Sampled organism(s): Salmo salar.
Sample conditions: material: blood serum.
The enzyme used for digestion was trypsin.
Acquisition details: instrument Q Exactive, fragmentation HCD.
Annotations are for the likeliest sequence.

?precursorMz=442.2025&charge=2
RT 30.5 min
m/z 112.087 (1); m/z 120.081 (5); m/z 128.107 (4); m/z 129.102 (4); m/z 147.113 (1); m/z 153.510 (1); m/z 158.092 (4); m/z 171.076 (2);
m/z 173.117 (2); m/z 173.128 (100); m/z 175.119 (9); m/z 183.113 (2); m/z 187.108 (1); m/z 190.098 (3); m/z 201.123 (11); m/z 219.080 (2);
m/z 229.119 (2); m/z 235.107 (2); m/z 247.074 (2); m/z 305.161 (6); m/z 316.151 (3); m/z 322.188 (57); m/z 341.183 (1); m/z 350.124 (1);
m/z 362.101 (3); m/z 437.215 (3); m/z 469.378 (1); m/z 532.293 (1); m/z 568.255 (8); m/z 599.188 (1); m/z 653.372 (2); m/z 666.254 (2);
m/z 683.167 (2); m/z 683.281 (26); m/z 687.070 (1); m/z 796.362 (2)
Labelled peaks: y(1) +R = 175.119, y(2) +F = 322.188, y(3) +D = 437.215, y(4) +M = 568.255, y(5) +D = 683.281, y(6) +L = 796.362, b(2) +SL = 201.123, b(3) +D = 316.151, y(1)-NH3 = 158.092, y(2)-NH3 = 305.161, y(5)-NH3 = 666.254, b(2)-H2O = 183.113, a(2) = 173.128, internal-DM-CO = 219.080, internal-LD = 229.119, internal-DM = 247.074, internal-DMD = 362.101, R-NH3 immonium = 112.087, F immonium = 120.081
Sequence: SLDMDFR
Match confidence: very high, 99%
Precursor mass error: -0.1 ppm | Share of listed intensity explained: 89% | Bonds covered: 6 of 6 | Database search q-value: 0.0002 | Neutral mass: 882.390 Da | Stretches of unproven order: none